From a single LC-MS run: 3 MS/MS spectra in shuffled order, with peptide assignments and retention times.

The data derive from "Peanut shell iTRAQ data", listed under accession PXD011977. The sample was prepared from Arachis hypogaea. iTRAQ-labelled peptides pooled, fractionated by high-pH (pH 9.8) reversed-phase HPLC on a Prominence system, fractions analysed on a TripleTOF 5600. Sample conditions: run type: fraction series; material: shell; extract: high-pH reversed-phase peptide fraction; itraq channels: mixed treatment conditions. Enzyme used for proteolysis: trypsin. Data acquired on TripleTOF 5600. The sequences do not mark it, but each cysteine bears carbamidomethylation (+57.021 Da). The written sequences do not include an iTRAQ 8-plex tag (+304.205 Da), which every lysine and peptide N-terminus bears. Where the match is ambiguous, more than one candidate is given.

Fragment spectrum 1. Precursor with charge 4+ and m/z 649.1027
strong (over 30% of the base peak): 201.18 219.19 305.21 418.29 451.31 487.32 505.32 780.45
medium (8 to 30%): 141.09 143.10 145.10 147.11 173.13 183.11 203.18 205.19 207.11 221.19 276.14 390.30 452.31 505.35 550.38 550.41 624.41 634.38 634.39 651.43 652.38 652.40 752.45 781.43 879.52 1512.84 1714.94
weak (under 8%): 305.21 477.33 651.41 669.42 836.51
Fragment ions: {"y(1)": 451.31, "y(2)": 550.38, "y(3)": 651.43, "y(6)": 836.51, "y(9)": 1512.84, "y(11)": 1714.94, "b(1)": 418.29, "b(2)": 505.32, "b(3)": 652.40, "b(4)": 780.45, "b(5)": 879.52, "b(2)-18": 487.32, "b(3)-18": 634.39, "a(1)": 390.30, "a(2)": 477.33, "a(3)": 624.41, "a(4)": 752.45, "FQ internal": 276.14, "whole tag": 305.21}
Shortlist:
* LSFQVSDKEN(deam)GGATVK	highly likely
* LSFQVSDKENGGATVK selected as M+1	less likely
A deamidated peptide is hard to tell from a heavier isotope of the unmodified one.
Eluted at 18.1 min

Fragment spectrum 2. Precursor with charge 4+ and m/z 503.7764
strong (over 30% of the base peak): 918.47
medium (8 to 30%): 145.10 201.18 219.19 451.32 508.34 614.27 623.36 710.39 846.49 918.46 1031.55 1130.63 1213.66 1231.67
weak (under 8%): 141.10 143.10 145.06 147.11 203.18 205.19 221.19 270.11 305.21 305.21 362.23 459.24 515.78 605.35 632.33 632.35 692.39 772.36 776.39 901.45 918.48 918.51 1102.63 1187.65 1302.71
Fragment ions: {"y(1)": 451.32, "y(2)": 508.34, "y(3)": 623.36, "y(4)": 710.39, "b(1)": 362.23, "b(6)": 918.47, "b(7)": 1031.55, "b(8)": 1130.63, "b(9)": 1231.67, "b(10)": 1302.71, "y(3)-18": 605.35, "y(4)-18": 692.39, "b(3)-17": 632.35, "b(6)-17": 901.45, "b(9)-18": 1213.66, "a(8)": 1102.63, "PGD internal": 270.11, "whole tag": 305.21}
Shortlist:
* GMRPGDIVTASN(deam)GK	highly likely
Eluted at 10.0 min

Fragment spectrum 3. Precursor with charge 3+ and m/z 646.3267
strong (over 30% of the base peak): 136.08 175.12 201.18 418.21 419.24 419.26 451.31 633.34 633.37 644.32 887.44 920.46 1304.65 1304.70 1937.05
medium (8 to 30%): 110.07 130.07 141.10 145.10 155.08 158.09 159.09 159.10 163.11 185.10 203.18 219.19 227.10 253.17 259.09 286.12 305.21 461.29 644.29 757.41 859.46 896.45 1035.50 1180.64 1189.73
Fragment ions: {"y(1)": 175.12, "y(3)": 418.21, "y(5)": 644.32, "y(6)": 757.41, "y(7)": 920.46, "y(8)": 1035.50, "y(10)": 1304.65, "b(1)": 419.26, "b(3)": 633.34, "b(7)": 1180.64, "y(1)-17": 158.09, "precursor": 1937.05, "PE internal": 227.10, "imm. Y": 136.08, "whole tag": 305.21}
Shortlist:
* NVDLRDYLPEWGR	almost certain
Eluted at 39.9 min